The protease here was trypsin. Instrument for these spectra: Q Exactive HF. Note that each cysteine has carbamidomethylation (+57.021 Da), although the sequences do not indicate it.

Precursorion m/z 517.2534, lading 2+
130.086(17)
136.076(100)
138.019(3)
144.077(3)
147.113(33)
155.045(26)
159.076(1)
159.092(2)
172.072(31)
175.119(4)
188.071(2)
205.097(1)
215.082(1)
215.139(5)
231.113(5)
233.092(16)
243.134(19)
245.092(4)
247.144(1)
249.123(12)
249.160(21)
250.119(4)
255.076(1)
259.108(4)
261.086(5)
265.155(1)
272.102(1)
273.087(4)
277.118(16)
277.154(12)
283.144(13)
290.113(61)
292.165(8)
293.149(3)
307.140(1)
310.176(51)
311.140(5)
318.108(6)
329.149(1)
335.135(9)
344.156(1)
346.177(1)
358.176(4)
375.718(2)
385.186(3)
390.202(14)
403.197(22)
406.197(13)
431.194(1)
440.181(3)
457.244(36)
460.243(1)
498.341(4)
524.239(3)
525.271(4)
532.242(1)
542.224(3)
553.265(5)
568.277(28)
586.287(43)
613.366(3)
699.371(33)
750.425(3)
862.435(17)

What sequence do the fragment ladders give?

The 2+ precursor ion, m/z 517.2534, has neutral mass 1032.492 Da.

y ladder, starting at 19.018 for water plus a proton, read from the C-terminus:
y1 147.113: +128.095 = K
y2 310.176: +163.063 = Y
y3 457.244: +147.068 = F
y4 586.287: +129.043 = E
y5 699.371: +113.084 = L/I
y6 862.435: +163.064 = Y
Gap from the last y ion to MH+: 171.06 = a gap consistent with G + N

The b series is read from the N-terminus and starts from a proton (1.007):
b2 172.072: +171.065 = a gap consistent with G + N
b3 335.135: +163.063 = Y

Partial sequence: <171.065>YLEFYK. Leu and Ile weigh the same, so both are written L.

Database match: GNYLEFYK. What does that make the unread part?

Gap 171.065 -> GN (171.064)
Calculated mass 1032.492 Da; observed 1032.492 Da.

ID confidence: very strong, 99%
Peak labels: {"130.086": "y1-NH3", "136.076": "Y immonium", "144.077": "a2", "147.113": "y1", "155.045": "b2-NH3", "172.072": "b2", "215.139": "int. LE-CO", "243.134": "int. LE", "249.123": "int. EF-CO", "249.160": "int. YL-CO", "259.108": "int. EF-H2O", "277.118": "int. EF", "277.154": "int. YL", "283.144": "int. FY-CO", "292.165": "y2-H2O", "293.149": "y2-NH3", "307.140": "a3", "310.176": "y2", "311.140": "int. FY", "318.108": "b3-NH3", "335.135": "b3", "390.202": "int. LEF", "406.197": "int. YLE", "431.194": "b4-NH3", "440.181": "int. EFY", "457.244": "y3", "553.265": "int. YLEF", "568.277": "y4-H2O", "586.287": "y4", "699.371": "y5", "862.435": "y6"}